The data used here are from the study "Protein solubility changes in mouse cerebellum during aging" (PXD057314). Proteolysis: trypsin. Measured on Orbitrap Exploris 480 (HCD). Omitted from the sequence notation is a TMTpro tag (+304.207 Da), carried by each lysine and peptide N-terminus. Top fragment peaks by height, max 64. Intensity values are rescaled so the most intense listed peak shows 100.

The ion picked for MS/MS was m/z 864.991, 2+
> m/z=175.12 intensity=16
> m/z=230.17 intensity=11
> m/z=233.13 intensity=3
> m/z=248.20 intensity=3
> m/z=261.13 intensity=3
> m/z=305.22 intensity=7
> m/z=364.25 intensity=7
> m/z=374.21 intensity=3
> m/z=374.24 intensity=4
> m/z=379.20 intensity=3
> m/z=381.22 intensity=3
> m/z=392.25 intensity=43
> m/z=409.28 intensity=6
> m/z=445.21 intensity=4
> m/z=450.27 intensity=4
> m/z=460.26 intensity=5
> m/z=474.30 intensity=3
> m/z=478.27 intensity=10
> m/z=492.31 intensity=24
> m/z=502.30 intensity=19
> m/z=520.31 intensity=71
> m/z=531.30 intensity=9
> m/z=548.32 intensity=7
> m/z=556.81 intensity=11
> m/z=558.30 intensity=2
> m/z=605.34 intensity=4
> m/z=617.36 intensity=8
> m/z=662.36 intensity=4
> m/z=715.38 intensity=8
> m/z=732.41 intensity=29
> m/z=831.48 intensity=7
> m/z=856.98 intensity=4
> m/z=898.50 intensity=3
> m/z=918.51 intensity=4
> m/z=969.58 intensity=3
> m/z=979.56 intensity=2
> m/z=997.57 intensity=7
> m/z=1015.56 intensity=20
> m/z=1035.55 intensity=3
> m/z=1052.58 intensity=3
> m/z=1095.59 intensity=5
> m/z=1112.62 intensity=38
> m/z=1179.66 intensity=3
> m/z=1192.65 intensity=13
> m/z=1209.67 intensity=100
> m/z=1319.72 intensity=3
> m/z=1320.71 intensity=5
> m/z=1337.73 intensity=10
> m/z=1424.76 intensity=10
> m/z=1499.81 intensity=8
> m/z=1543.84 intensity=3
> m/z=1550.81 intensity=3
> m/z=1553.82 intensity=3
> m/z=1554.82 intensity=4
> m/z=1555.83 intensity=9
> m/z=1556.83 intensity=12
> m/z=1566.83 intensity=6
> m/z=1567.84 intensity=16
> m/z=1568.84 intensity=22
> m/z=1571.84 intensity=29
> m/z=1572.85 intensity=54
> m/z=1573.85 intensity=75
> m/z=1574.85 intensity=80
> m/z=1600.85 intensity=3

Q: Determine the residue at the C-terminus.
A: R, that is, arginine.

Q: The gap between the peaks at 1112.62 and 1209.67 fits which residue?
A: For a gap of 97.05, the match is proline (P), with residue mass 97.05.

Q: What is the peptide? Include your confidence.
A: SQPPPSVPSPYIR
P(correct): 99%
Competing matches: none in contention

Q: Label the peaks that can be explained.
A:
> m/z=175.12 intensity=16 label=y1
> m/z=230.17 intensity=11 label=?
> m/z=233.13 intensity=3 label=internal-PY-CO
> m/z=248.20 intensity=3 label=?
> m/z=261.13 intensity=3 label=internal-PY
> m/z=305.22 intensity=7 label=tag ion
> m/z=364.25 intensity=7 label=a1
> m/z=374.21 intensity=3 label=internal-PYI
> m/z=374.24 intensity=4 label=?
> m/z=379.20 intensity=3 label=internal-PPPS
> m/z=381.22 intensity=3 label=internal-PPSV
> m/z=392.25 intensity=43 label=b1
> m/z=409.28 intensity=6 label=?
> m/z=445.21 intensity=4 label=internal-PSPY
> m/z=450.27 intensity=4 label=?
> m/z=460.26 intensity=5 label=?
> m/z=474.30 intensity=3 label=?
> m/z=478.27 intensity=10 label=internal-PPPSV
> m/z=492.31 intensity=24 label=a2
> m/z=502.30 intensity=19 label=b2-H2O
> m/z=520.31 intensity=71 label=b2
> m/z=531.30 intensity=9 label=y4-NH3
> m/z=548.32 intensity=7 label=y4
> m/z=556.81 intensity=11 label=y10++
> m/z=558.30 intensity=2 label=internal-PSPYI
> m/z=605.34 intensity=4 label=y11++
> m/z=617.36 intensity=8 label=b3
> m/z=662.36 intensity=4 label=?
> m/z=715.38 intensity=8 label=y6-NH3
> m/z=732.41 intensity=29 label=y6
> m/z=831.48 intensity=7 label=y7
> m/z=856.98 intensity=4 label=?
> m/z=898.50 intensity=3 label=b6
> m/z=918.51 intensity=4 label=y8
> m/z=969.58 intensity=3 label=a7
> m/z=979.56 intensity=2 label=b7-H2O
> m/z=997.57 intensity=7 label=b7
> m/z=1015.56 intensity=20 label=y9
> m/z=1035.55 intensity=3 label=?
> m/z=1052.58 intensity=3 label=?
> m/z=1095.59 intensity=5 label=y10-NH3
> m/z=1112.62 intensity=38 label=y10
> m/z=1179.66 intensity=3 label=?
> m/z=1192.65 intensity=13 label=y11-NH3
> m/z=1209.67 intensity=100 label=y11
> m/z=1319.72 intensity=3 label=y12-H2O
> m/z=1320.71 intensity=5 label=y12-NH3
> m/z=1337.73 intensity=10 label=y12
> m/z=1424.76 intensity=10 label=?
> m/z=1499.81 intensity=8 label=?
> m/z=1543.84 intensity=3 label=?
> m/z=1550.81 intensity=3 label=?
> m/z=1553.82 intensity=3 label=?
> m/z=1554.82 intensity=4 label=?
> m/z=1555.83 intensity=9 label=?
> m/z=1556.83 intensity=12 label=?
> m/z=1566.83 intensity=6 label=?
> m/z=1567.84 intensity=16 label=?
> m/z=1568.84 intensity=22 label=?
> m/z=1571.84 intensity=29 label=?
> m/z=1572.85 intensity=54 label=?
> m/z=1573.85 intensity=75 label=?
> m/z=1574.85 intensity=80 label=?
> m/z=1600.85 intensity=3 label=?

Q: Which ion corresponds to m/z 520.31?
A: m/z 520.31, ion b2, the first 2 residues (SQ), charge 1+.

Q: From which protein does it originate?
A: Protein TANC1 (Tanc1, Q0VGY8), residues 1474 to 1486.